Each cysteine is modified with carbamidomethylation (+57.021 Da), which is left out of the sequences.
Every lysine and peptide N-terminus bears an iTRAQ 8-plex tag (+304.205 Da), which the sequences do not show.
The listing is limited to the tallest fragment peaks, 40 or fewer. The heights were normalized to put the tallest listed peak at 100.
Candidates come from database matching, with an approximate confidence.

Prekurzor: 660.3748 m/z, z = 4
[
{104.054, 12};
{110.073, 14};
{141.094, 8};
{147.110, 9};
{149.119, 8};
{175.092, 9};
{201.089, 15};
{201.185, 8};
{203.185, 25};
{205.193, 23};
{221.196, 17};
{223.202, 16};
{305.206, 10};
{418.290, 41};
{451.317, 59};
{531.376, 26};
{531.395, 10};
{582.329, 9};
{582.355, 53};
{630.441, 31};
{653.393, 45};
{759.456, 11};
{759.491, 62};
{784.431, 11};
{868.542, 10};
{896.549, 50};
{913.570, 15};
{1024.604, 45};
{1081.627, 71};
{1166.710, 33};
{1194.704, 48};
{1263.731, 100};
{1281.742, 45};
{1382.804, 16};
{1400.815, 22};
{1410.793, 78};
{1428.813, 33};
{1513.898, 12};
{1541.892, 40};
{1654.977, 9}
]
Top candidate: LLVEHQGISFLLAEMAMK, probability 99%
PTMs: only the fixed ones; Formula: C106[13C]14H200N28[15N]2O31S2; Calculated monoisotopic mass: 2637.4848 Da; Precursor error: -5.6 ppm; Matched intensity: 81%; Bonds covered: 16 of 17; Organism: Felis catus; Neutral mass: 2637.470 Da; Stretches of unproven order: A13-E14
Interpreted peaks:
y1+	451.32
y2+	582.36
y3+	653.39
y4+	784.43
b1+	418.29
b2+	531.38
b3+	630.44
b4+	759.49
b5+	896.55
b6+	1024.60
b7+	1081.63
b8+	1194.70
b9+	1281.74
b10+	1428.81
b11+	1541.89
b12+	1654.98
b9-H2O+	1263.73
b10-H2O+	1410.79
a8+	1166.71
a10+	1400.82
a11+	1513.90
imm. M	104.05
imm. H	110.07

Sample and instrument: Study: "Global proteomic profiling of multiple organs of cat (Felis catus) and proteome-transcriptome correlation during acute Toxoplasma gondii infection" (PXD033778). Sample from Felis catus. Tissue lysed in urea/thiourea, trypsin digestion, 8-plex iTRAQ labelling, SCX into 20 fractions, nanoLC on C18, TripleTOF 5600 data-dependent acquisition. Experimental condition: time: 7 days post-infection. Digestion was done with trypsin. Measurements were performed with TripleTOF 5600 as the instrument.